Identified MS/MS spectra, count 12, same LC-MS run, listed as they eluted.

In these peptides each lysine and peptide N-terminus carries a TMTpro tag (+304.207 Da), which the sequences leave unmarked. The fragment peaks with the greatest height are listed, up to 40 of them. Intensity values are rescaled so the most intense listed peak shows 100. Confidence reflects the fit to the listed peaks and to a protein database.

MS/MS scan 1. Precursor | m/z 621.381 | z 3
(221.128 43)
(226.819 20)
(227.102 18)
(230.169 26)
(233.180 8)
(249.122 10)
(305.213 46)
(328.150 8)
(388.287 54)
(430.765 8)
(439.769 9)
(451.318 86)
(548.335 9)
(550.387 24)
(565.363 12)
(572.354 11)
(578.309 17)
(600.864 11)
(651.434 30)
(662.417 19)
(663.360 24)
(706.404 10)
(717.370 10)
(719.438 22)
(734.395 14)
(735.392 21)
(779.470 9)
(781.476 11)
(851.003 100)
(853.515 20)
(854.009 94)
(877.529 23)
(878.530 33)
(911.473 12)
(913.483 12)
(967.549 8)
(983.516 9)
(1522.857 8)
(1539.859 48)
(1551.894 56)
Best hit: GKTFTGPNK
ID confidence: 0.99
Annotated peaks: 305.21 intact tag, 451.32 y1, 548.34 y2-NH3, 565.36 y2, 572.35 b5^2, 600.86 b6^2, 662.42 y3, 706.40 b8^2, 719.44 y4, 967.55 y6

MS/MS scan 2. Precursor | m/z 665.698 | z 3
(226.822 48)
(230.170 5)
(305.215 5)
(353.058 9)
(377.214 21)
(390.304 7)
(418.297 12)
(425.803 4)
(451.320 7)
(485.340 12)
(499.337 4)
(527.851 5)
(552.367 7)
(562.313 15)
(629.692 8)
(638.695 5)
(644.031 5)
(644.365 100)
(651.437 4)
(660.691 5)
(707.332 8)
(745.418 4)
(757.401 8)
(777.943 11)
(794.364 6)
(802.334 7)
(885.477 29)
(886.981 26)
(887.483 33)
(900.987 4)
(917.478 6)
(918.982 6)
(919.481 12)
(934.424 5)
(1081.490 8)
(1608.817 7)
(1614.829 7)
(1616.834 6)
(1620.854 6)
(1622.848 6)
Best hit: IKFGM[+15.9949]SSQDTTR
ID confidence: 0.90
Annotated peaks: 305.22 intact tag, 377.21 y3, 390.30 a1, 418.30 b1, 425.80 b2^2, 499.34 b3^2, 527.85 b4^2, 644.37 prec-CH4SO^3, 707.33 y6, 794.36 y7, 934.42 y9-CH4SO, 1081.49 y10-CH4SO

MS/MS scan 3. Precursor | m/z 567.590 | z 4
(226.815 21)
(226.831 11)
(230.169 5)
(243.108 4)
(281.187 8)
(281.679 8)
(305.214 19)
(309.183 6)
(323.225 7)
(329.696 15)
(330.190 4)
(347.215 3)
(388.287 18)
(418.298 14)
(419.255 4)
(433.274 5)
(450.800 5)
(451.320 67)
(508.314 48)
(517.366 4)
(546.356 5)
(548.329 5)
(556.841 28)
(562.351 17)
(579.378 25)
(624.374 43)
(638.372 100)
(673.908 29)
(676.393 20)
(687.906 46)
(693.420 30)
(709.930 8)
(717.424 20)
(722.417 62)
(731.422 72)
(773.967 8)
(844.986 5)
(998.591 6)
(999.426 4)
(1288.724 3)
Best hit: LVNLRDPYVSINQK
ID confidence: 0.99
Annotated peaks: 243.11 int(NQ), 281.68 y2-NH3^2, 305.21 intact tag, 347.22 y3^2, 418.30 b1, 450.80 b5^2, 451.32 y1, 508.31 b6^2, 517.37 b2, 548.33 b7-NH3^2, 556.84 b7^2, 562.35 y2-NH3, 579.38 y2, 638.37 b8^2, 676.39 y3-NH3, 687.91 b9^2, 693.42 y3, 722.42 b10-H2O^2, 731.42 b10^2, 844.99 b12^2, 998.59 b6-NH3

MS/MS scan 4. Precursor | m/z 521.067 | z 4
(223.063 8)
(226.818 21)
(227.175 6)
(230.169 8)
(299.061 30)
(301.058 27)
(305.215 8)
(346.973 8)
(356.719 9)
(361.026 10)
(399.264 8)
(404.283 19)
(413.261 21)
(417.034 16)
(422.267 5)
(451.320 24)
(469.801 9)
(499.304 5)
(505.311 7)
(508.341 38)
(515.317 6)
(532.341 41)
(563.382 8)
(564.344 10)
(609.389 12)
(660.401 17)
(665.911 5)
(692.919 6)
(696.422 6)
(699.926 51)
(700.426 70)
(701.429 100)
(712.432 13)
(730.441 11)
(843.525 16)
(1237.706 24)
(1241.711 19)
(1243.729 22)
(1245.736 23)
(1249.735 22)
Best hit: VQPTIILASASSTGK
ID confidence: 0.99
Annotated peaks: 305.22 intact tag, 404.28 b1, 451.32 y1, 508.34 y2, 515.32 b2-NH3, 532.34 b2, 609.39 y3, 696.42 y4, 712.43 b4-H2O, 730.44 b4, 843.53 b5

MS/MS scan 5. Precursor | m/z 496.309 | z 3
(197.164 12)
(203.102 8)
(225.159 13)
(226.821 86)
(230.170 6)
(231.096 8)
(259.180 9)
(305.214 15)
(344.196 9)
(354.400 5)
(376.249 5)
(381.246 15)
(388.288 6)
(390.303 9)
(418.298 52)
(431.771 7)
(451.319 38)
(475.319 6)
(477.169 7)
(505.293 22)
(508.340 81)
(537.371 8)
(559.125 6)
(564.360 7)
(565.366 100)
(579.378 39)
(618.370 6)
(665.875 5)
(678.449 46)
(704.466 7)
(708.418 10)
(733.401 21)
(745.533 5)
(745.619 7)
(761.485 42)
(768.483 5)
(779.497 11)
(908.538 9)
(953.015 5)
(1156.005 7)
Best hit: LFLTEAGK
ID confidence: 0.99
Annotated peaks: 203.10 int(TE-CO), 231.10 int(TE), 305.21 intact tag, 390.30 a1, 418.30 b1, 451.32 y1, 508.34 y2, 537.37 a2, 565.37 b2, 579.38 y3, 678.45 b3, 708.42 y4, 761.49 b4-H2O, 779.50 b4, 908.54 b5

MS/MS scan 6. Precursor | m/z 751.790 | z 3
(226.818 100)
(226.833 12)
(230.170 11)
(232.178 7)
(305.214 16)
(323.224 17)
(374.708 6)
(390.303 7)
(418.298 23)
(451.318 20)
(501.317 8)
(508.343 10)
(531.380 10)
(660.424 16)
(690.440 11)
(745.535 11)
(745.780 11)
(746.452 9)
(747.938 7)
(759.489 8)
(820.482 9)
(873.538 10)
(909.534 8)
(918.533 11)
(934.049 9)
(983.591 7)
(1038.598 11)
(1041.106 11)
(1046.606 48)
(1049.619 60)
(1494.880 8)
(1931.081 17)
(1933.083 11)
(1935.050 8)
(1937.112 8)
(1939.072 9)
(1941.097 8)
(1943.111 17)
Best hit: LIEVNNGKYLNVIR
ID confidence: 0.99
Annotated peaks: 305.21 intact tag, 390.30 a1, 418.30 b1, 501.32 y4, 531.38 b2, 660.42 b3, 745.78 prec-H2O^3, 747.94 y10^2, 759.49 b4, 820.48 b9^2, 873.54 b5, 909.53 y13-H2O^2, 918.53 y13^2, 934.05 b11^2, 983.59 b12^2, 1494.88 y10

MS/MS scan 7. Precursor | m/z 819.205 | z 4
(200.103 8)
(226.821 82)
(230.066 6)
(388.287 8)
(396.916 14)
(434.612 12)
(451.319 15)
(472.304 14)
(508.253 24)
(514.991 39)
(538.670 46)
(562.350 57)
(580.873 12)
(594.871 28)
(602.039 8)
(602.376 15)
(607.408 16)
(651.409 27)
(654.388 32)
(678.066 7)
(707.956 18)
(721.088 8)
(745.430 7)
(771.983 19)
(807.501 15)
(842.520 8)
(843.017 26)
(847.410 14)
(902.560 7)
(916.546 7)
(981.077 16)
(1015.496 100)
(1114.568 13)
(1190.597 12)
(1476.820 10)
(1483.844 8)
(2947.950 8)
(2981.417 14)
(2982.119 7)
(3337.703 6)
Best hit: KLNSHILQAAFEAQVPAGQALGMDR
ID confidence: 0.99
Annotated peaks: 200.10 int(QA), 396.92 b5^3, 434.61 b6^3, 472.30 b7^3, 508.25 y10^2, 514.99 b8^3, 538.67 b9^3, 562.35 b10^3, 594.87 b5^2, 651.41 b6^2, 654.39 b12^3, 678.07 b13^3, 707.96 b7^2, 771.98 b8^2, 807.50 b9^2, 843.02 b10^2, 847.41 y8, 916.55 b11^2, 981.08 b12^2, 1015.50 y10, 1114.57 y11

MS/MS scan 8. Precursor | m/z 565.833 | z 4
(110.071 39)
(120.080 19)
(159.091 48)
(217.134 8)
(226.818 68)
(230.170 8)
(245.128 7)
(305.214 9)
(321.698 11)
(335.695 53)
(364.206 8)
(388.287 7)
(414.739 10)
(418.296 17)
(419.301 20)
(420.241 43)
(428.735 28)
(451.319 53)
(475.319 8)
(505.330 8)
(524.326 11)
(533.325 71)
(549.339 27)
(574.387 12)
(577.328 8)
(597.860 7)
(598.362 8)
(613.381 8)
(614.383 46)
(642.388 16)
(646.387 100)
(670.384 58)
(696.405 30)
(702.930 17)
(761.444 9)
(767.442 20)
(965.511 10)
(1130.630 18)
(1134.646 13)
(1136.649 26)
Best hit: DLHWIPFIEKPTR
ID confidence: 0.99
Annotated peaks: 110.07 imm. H, 120.08 imm. F, 159.09 imm. W, 217.13 int(PF-CO), 245.13 int(PF), 305.21 intact tag, 335.70 b3^2, 420.24 b1, 428.74 b4^2, 505.33 a2, 524.33 y6^2, 533.33 b2, 597.86 y7^2, 598.36 y7^2 M+1, 642.39 a3, 646.39 y8^2, 670.38 b3, 702.93 y9^2

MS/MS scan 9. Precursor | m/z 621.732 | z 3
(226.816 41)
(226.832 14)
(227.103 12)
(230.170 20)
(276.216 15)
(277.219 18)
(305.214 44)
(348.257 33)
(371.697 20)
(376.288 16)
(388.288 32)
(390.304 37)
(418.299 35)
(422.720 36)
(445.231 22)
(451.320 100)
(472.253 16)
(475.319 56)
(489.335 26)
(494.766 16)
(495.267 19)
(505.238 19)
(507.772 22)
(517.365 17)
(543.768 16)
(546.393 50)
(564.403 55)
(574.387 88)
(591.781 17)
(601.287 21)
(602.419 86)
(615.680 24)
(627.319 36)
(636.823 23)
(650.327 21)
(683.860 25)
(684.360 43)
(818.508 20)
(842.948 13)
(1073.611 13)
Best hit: LAIPESTGLLIK
ID confidence: 0.99
Annotated peaks: 305.21 intact tag, 390.30 a1, 418.30 b1, 451.32 y1, 489.34 b2, 546.39 y2-H2O, 564.40 y2, 602.42 b3, 1073.61 b8

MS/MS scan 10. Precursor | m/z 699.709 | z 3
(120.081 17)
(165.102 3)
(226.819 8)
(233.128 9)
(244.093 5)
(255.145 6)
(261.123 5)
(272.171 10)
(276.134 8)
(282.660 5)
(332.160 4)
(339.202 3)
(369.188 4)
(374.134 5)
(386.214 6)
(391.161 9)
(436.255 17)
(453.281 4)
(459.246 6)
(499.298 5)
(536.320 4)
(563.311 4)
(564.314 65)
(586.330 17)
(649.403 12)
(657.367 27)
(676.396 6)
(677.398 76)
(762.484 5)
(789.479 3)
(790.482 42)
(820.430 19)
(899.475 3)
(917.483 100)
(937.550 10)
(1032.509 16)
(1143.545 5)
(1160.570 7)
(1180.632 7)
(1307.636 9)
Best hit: MQIIFQDPYASLNPR
ID confidence: 0.99
Annotated peaks: 120.08 imm. F, 233.13 int(PY-CO), 244.09 int(QD), 255.15 y2-NH3, 261.12 int(PY), 272.17 y2, 276.13 int(FQ), 332.16 int(PYA), 369.19 y3-NH3, 386.21 y3, 391.16 int(FQD), 436.26 b1, 459.25 y8^2, 499.30 y4, 536.32 a2, 564.31 b2, 586.33 y5, 649.40 a3, 657.37 y6, 677.40 b3, 762.48 a4, 790.48 b4, 820.43 y7, 899.48 y8-H2O, 917.48 y8, 937.55 b5, 1032.51 y9, 1143.55 y10-NH3, 1160.57 y10, 1180.63 b7, 1307.64 y11

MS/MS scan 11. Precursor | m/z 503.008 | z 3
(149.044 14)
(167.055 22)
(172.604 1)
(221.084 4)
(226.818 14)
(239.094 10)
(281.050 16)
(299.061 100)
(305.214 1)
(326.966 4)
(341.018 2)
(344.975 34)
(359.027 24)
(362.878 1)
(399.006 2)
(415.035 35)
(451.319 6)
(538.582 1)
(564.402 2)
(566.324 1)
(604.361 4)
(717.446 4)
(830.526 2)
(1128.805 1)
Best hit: EVALLLLK
ID confidence: 0.90
Annotated peaks: 305.21 intact tag, 451.32 y1, 564.40 y2, 604.36 b3, 717.45 b4, 830.53 b5

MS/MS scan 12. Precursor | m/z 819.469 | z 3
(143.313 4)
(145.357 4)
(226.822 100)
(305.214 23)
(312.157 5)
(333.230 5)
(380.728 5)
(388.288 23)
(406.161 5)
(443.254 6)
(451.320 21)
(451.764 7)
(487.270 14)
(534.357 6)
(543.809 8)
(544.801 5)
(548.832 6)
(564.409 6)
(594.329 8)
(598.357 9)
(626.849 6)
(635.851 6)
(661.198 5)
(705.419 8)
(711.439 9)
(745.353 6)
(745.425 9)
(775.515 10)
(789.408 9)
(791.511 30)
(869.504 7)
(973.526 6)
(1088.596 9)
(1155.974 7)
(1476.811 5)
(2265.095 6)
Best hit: DGPSAGIALTTSIVSAIM[+15.9949]K
ID confidence: 0.90
Annotated peaks: 305.21 intact tag, 451.32 y1, 534.36 y2-CH4SO, 598.36 y2, 711.44 y3, 789.41 b6, 869.50 y5, 973.53 b8

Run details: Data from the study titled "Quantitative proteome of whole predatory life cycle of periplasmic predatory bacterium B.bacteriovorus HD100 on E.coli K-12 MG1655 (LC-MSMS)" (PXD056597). The sample under study is from Bdellovibrio bacteriovorus HD100. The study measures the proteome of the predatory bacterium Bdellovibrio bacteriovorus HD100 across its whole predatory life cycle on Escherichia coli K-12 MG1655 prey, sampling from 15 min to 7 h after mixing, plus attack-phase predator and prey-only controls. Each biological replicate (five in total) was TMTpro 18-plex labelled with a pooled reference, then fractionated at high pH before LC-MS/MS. The sample: strain: HD100 and K-12 MG1655; material: cell pellet; genotype: wild type; medium: Ca/HEPES buffer. Proteins were digested with trypsin. Instrument | Orbitrap Fusion Lumos.